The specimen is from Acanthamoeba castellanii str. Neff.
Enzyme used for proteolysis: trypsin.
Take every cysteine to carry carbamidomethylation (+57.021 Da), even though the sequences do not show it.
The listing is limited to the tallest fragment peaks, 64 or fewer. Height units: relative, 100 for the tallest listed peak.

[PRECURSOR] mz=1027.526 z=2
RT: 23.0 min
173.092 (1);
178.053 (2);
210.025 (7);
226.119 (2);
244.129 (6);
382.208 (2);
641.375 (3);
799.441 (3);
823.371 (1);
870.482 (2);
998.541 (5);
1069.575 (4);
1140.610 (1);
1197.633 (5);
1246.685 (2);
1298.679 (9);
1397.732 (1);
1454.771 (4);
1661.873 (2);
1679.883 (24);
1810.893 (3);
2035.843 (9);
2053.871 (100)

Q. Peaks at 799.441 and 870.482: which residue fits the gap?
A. Gap 71.041: alanine (A), residue mass 71.037.

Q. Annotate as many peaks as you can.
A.
641.375: y7
799.441: y9
870.482: y10
998.541: y12
1069.575: y13
1140.610: y14
1197.633: y15
1298.679: y16
1454.771: y18
1679.883: y20
173.092: b2
244.129: b3
1661.873: y20-H2O
226.119: b3-H2O
382.208: int PQGV

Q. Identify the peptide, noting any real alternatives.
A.
1. TAAMPQGVTGAAGAAGTPAGGIAR [0.99]

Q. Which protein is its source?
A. Uncharacterized protein (ACA1_149440, L8HEE2), residues 318 to 341.

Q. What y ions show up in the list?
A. y7, y9, y10, y12, y13, y14, y15, y16, y18 and y20.

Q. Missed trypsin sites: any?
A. Missed sites: 0.